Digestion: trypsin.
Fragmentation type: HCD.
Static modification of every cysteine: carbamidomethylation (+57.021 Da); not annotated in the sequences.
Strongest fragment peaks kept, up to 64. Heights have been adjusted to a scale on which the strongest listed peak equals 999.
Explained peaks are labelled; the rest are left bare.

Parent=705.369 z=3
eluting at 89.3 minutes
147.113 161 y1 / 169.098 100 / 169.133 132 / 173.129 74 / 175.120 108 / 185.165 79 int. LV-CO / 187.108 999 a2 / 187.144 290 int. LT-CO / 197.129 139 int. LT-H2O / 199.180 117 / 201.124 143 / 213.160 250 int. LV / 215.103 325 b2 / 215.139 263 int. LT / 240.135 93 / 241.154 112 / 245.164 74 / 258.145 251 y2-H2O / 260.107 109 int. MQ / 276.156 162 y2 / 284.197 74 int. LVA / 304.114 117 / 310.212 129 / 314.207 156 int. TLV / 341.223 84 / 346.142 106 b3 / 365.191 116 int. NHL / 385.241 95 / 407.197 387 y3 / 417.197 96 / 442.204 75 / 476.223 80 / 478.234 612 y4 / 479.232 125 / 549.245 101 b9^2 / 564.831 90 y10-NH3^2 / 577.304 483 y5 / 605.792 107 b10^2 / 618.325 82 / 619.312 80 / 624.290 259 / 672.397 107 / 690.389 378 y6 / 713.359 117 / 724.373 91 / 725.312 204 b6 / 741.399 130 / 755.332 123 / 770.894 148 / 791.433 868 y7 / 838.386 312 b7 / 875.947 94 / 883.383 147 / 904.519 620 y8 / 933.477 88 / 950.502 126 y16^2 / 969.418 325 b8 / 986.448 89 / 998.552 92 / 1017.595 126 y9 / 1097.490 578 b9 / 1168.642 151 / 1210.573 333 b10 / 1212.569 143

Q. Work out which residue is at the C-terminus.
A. Residue: lysine (K).

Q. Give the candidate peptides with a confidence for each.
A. DVMQNHLMQILTLVAMEK
Posterior probability: 99%

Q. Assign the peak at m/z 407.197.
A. Ion y3 is the peak at m/z 407.197: the last 3 residues (MEK), charge 1+.

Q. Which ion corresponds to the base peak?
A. The ion observed at m/z 187.108 is a2. It represents the first 2 residues (DV), charge 1+, minus CO.

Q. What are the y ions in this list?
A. y1, y2, y3, y4, y5, y6, y7, y8, y9 and y16.